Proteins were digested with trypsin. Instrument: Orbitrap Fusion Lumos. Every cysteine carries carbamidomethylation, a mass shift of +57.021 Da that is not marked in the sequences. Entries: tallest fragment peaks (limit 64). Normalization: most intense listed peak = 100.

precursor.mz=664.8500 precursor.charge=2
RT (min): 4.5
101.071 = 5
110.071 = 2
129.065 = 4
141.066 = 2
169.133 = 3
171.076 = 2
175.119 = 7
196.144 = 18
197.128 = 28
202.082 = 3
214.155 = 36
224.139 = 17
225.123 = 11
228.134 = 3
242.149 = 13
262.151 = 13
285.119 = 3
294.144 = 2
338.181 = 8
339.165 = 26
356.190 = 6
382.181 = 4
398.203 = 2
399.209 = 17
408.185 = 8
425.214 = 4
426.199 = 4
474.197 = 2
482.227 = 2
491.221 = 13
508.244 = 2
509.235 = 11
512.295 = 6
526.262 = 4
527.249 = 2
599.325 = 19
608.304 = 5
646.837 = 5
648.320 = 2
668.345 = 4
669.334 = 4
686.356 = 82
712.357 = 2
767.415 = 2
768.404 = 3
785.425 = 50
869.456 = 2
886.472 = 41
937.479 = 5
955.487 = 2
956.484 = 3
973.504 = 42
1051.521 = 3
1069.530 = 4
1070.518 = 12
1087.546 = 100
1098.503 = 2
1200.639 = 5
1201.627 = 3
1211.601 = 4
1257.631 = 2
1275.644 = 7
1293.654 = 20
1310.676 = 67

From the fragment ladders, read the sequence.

The 2+ precursor ion, m/z 664.8500, has neutral mass 1327.685 Da.

Reading from the C-terminal end, the y series starts at water plus a proton (19.018):
y1 175.119: +156.101 = R
y2 262.151: +87.032 = S
y3 399.209: +137.058 = H
y4 512.295: +113.086 = L/I
y5 599.325: +87.030 = S
y6 686.356: +87.031 = S
y7 785.425: +99.069 = V
y8 886.472: +101.047 = T
y9 973.504: +87.032 = S
y10 1087.546: +114.042 = N
y11 1200.639: +113.093 = L/I
MH+ minus the last y ion: 128.05 = Q

Here is the b series, read from the N-terminus and starting from a proton (1.007):
b2 242.149: +241.142 = a gap that could be L/I + Q
b3 356.190: +114.041 = N

Result: QLNSTVSSLHSR, 1327.684 Da (calculated). The masses do not tell L from I, so that choice is not read from the ladders.

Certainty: 99%
Ions assigned: {"101.071": "a1", "110.071": "immonium H", "175.119": "y1", "202.082": "internal-NS", "214.155": "a2", "224.139": "b2-H2O", "225.123": "b2-NH3", "228.134": "internal-LN", "242.149": "b2", "262.151": "y2", "338.181": "b3-H2O", "339.165": "b3-NH3", "356.190": "b3", "382.181": "y3-NH3", "399.209": "y3", "425.214": "b4-H2O", "426.199": "b4-NH3", "512.295": "y4", "526.262": "b5-H2O", "527.249": "b5-NH3", "599.325": "y5", "668.345": "y6-H2O", "669.334": "y6-NH3", "686.356": "y6", "712.357": "b7-H2O", "767.415": "y7-H2O", "768.404": "y7-NH3", "785.425": "y7", "886.472": "y8", "955.487": "y9-H2O", "956.484": "y9-NH3", "973.504": "y9", "1069.530": "y10-H2O", "1070.518": "y10-NH3", "1087.546": "y10", "1200.639": "y11"}